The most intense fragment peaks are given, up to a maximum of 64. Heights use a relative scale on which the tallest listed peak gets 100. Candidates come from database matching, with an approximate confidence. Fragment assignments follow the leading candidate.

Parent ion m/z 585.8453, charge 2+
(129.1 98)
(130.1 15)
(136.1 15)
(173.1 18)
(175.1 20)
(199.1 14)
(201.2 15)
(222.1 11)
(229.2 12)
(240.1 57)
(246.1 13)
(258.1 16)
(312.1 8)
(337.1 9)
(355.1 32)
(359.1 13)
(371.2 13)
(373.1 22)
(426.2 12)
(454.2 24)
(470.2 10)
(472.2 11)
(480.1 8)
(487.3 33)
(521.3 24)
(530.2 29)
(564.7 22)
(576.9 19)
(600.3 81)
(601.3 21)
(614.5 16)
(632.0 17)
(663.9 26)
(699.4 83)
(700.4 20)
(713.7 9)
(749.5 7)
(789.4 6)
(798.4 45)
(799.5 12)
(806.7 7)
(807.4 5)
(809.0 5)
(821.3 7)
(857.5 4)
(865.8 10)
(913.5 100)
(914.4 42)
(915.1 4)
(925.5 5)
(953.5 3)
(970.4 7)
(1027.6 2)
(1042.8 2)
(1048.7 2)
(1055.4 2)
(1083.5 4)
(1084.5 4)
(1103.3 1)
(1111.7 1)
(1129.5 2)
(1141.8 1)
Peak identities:
175.1	y1
246.1	y2
359.1	y3
487.3	y4
600.3	y5
699.4	y6
798.4	y7
913.5	y8
521.3	y9²⁺
258.1	b2
373.1	b3
472.2	b4
925.5	b8
470.2	y4-NH3
240.1	b2-H2O
355.1	b3-H2O
454.2	b4-H2O
576.9	parent-H2O²⁺
601.3	y5 M+1
700.4	y6 M+1
799.5	y7 M+1
914.4	y8 M+1
First choice: EKDVVLQIAR (99%)
Modifications: none | Molecular formula: C51H91N15O16 | Precursor mass error: -0.7 ppm | Share of listed intensity explained: 61% | Observed mass: 1169.676 Da

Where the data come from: Digest: trypsin. Spectra from Orbitrap Fusion, fragmentation method HCD. Fragment tolerance: 0.5 m/z.